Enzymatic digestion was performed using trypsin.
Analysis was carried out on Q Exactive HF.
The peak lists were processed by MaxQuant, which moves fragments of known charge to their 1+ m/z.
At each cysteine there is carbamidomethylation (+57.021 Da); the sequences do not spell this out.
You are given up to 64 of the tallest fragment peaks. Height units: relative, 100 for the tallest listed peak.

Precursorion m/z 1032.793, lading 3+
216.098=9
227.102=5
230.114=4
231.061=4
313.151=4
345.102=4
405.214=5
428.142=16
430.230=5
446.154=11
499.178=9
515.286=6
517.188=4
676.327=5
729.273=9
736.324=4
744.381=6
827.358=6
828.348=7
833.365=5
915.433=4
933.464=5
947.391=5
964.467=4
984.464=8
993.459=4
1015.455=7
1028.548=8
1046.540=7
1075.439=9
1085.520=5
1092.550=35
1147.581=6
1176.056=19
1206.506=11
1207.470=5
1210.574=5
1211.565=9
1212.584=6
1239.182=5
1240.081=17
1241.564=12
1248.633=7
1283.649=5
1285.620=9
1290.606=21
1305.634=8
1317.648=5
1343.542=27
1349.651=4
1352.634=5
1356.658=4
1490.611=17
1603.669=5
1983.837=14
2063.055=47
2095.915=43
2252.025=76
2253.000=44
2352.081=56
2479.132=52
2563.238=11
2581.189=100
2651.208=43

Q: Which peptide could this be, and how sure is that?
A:
1. DDNTATGAVGVLTYDLFHMQNHMCTER, firm

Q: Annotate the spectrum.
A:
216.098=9 int(NT)
227.102=5 ?
230.114=4 int(ATG)
231.061=4 b(2)
313.151=4 ?
345.102=4 b(3)
405.214=5 y(3)
428.142=16 b(4)-18
430.230=5 ?
446.154=11 b(4)
499.178=9 b(5)-18
515.286=6 ?
517.188=4 b(5)
676.327=5 ?
729.273=9 b(8)-17
736.324=4 ?
744.381=6 ?
827.358=6 b(9)-18
828.348=7 b(9)-17
833.365=5 ?
915.433=4 ?
933.464=5 ?
947.391=5 y(7)
964.467=4 ?
984.464=8 ?
993.459=4 ?
1015.455=7 ?
1028.548=8 ?
1046.540=7 ?
1075.439=9 y(8)
1085.520=5 ?
1092.550=35 ?
1147.581=6 ?
1176.056=19 y(19)^2+
1206.506=11 ?
1207.470=5 ?
1210.574=5 ?
1211.565=9 y(20)^2+
1212.584=6 ?
1239.182=5 ?
1240.081=17 y(21)^2+
1241.564=12 ?
1248.633=7 ?
1283.649=5 ?
1285.620=9 ?
1290.606=21 y(22)^2+
1305.634=8 ?
1317.648=5 ?
1343.542=27 y(10)
1349.651=4 ?
1352.634=5 ?
1356.658=4 ?
1490.611=17 y(11)
1603.669=5 y(12)
1983.837=14 ?
2063.055=47 ?
2095.915=43 y(16)
2252.025=76 y(18)
2253.000=44 ?
2352.081=56 ?
2479.132=52 y(21)
2563.238=11 ?
2581.189=100 ?
2651.208=43 y(23)

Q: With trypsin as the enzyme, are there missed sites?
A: No missed sites.

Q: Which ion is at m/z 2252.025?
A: At m/z 2252.025: y(18), corresponding to the last 18 residues (GVLTYDLFHMQNHMCTER), charge 1+.